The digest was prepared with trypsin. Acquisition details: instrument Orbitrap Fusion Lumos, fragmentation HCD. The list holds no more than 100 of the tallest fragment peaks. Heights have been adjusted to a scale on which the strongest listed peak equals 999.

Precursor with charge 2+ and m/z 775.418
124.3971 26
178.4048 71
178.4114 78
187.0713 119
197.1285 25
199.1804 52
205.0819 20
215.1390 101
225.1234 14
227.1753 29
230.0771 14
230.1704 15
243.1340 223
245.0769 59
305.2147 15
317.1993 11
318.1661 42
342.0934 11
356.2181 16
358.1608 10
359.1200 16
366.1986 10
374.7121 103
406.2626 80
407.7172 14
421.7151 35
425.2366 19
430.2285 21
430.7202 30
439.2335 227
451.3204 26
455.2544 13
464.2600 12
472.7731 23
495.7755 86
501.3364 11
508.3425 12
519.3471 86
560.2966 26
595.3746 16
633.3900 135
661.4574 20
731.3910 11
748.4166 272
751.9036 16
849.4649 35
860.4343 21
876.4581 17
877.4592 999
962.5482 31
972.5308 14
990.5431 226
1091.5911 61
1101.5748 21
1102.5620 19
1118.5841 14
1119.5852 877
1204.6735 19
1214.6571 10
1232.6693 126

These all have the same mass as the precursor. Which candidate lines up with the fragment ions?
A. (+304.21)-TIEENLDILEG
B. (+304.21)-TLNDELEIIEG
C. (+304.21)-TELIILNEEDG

B, that is, (+304.21)-TLNDELEIIEG. b and y ion matches: 6 for A, 11 for B and 1 for C.

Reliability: 0.99
Peak assignments: 187.0713 y2-18, 199.1804 int(II-28), 205.0819 y2, 215.1390 int(EL-28), 225.1234 int(EL-18), 227.1753 int(II), 230.0771 int(ND), 243.1340 int(EL), 245.0769 int(DE), 305.2147 intact tag, 318.1661 y3, 356.2181 int(LEI), 358.1608 int(DEL), 359.1200 int(NDE), 406.2626 b1, 501.3364 b2-18, 519.3471 b2, 560.2966 y5, 633.3900 b3, 731.3910 b4-17, 748.4166 b4, 849.4649 a5, 860.4343 b5-17, 877.4592 b5, 962.5482 a6, 972.5308 b6-18, 990.5431 b6, 1091.5911 a7, 1101.5748 b7-18, 1102.5620 b7-17, 1119.5852 b7, 1204.6735 a8, 1214.6571 b8-18, 1232.6693 b8